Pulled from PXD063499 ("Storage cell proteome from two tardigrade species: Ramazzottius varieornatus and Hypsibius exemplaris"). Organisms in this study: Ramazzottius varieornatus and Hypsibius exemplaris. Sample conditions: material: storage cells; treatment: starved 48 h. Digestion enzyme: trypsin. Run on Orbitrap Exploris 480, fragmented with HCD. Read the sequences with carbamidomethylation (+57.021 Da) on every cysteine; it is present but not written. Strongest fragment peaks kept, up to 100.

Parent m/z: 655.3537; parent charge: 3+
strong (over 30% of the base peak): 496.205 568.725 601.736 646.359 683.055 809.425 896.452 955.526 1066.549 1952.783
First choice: AKVDTVGQVGLSYTQELR (high, 90%)
Mods: none | Monoisotopic mass: 1963.0375 Da | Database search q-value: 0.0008 | Protein: Voltage-dependent anion-selective channel protein 2 (BV898_09563, A0A1W0WM24) | Residues: 275-292 | Measured neutral mass: 1963.039 Da | Residues the ladder does not order: A1-V9, T14-R18
Interpreted peaks:
896.452,y7
646.359,y5
955.526,b10
1066.549,y9
809.425,y6